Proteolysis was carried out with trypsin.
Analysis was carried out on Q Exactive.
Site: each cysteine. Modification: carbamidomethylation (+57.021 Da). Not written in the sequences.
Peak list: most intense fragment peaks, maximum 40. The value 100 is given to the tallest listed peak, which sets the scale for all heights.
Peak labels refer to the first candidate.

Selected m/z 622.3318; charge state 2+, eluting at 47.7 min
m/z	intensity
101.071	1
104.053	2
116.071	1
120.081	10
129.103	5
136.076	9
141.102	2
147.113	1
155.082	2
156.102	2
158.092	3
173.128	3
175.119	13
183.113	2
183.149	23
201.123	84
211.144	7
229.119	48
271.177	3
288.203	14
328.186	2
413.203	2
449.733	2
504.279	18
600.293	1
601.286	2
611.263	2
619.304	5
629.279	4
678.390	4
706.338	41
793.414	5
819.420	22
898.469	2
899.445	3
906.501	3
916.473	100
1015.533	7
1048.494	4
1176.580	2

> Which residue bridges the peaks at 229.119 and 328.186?
Gap of 99.067 observed, consistent with residue mass 99.068 for valine (V).

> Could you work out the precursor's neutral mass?
1242.649 Da = 2 × (m/z − 1.00728).

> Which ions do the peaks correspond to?
175.119 y1
288.203 y2
504.279 y4
619.304 y5
706.338 y6
819.420 y7
916.473 y8
1015.533 y9
229.119 b2
328.186 b3
158.092 y1-17
271.177 y2-17
898.469 y8-18
899.445 y8-17
449.733 y8-18^2
201.123 a2
183.149 int PL-28
211.144 int PL
413.203 int PLSD
629.279 int PLSDSE

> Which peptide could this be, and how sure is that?
1) DIVPLSDSEIR [confident, 99%]

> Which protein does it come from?
Oligopeptide/dipeptide ABC transporter ATP-binding protein (TPE_2511, S6A1Y3, Treponema pedis), residues 79 to 89.